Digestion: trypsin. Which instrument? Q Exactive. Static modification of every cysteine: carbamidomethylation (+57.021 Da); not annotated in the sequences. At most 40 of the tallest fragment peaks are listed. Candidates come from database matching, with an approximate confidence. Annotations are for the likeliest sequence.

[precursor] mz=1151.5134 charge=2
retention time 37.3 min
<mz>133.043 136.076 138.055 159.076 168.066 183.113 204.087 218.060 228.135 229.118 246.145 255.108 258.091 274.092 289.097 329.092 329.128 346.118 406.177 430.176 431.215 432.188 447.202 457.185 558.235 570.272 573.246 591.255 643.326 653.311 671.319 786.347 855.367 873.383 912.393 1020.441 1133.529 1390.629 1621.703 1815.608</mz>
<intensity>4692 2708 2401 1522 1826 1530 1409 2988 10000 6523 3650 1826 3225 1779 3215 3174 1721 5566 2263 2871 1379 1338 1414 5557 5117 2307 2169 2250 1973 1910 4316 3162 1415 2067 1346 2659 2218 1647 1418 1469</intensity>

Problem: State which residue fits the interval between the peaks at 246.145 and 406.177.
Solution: Gap: 160.032 | Match: cysteine (C) with carbamidomethylation | Residue mass: 160.031

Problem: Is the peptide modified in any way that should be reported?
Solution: Yes, list deamidation on N7.

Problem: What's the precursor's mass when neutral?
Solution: Using (m/z − 1.00728) × 2, the mass is 2301.012 Da.

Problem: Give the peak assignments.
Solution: 133.04 = C(cam) immonium; 136.08 = Y immonium; 159.08 = int(GT); 218.06 = int(GC); 228.14 = y2-H2O; 229.12 = y2-NH3; 246.15 = y2; 258.09 = int(PC); 289.10 = int(CQ); 329.13 = int(PCA); 346.12 = int(QGC); 406.18 = y3; 430.18 = b4; 457.19 = int(PCAQ); 558.24 = b5; 570.27 = int(PCAQL); 591.26 = y5; 643.33 = a6; 653.31 = b6-H2O; 671.32 = b6; 786.35 = b7; 855.37 = b8-H2O; 873.38 = b8; 912.39 = y8; 1020.44 = b9; 1133.53 = b10; 1390.63 = b12

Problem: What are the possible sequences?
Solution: TPCAQLN[Deamidated]SFLQEYGTQGCQV
Certainty: 0.99

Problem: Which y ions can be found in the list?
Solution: y2, y3, y5 and y8.